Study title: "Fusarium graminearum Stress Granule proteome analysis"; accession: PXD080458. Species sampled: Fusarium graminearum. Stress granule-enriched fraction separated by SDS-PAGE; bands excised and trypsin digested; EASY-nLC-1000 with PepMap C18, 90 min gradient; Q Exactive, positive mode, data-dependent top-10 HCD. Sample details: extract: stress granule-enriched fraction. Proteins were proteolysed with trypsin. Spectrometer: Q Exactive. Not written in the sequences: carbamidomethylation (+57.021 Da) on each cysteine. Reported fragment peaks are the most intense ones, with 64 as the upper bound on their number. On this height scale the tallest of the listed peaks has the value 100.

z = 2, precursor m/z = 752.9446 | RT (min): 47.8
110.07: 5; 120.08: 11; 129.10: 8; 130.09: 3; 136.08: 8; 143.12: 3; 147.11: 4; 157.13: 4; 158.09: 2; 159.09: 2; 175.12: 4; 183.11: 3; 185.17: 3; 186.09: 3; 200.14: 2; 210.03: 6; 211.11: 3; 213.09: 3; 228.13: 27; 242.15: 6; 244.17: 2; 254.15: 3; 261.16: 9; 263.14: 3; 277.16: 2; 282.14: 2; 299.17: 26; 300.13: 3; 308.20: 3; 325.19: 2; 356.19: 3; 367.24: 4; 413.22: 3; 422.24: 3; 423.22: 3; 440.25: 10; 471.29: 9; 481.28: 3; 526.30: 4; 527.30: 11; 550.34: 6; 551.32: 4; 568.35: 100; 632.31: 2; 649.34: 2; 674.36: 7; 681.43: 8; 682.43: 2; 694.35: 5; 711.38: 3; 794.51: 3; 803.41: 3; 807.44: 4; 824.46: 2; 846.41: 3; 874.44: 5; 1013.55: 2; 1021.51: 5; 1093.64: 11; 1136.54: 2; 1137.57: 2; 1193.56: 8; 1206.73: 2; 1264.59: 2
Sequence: INAIGNQLLPPINK
Probability correct: 99%
Formula: C68H117N19O19
Precursor error: -1.8 ppm
Intensity explained: 64%
Bonds covered: 9 of 13
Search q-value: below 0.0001
Residues the ladder does not order: I1-N2, G5-Q7, P11-I12
Explained peaks: 129.10 [y1-H2O] | 130.09 [y1-NH3] | 147.11 [y1] | 158.09 [internal NA-CO] | 186.09 [internal NA] | 200.14 [a2] | 211.11 [b2-NH3] | 228.13 [b2] | 242.15 [internal QL] | 261.16 [y2] | 282.14 [b3-NH3] | 299.17 [b3] | 300.13 [internal GNQ] | 308.20 [internal LPP] | 325.19 [internal PIN] | 356.19 [internal NQL] | 413.22 [internal IGNQ] | 422.24 [internal PPIN] | 471.29 [y4] | 551.32 [y5-NH3] | 568.35 [y5] | 681.43 [y6] | 694.35 [b7-NH3] | 711.38 [b7] | 794.51 [y7] | 807.44 [b8-NH3] | 824.46 [b8] | 1093.64 [y10] | 1206.73 [y11]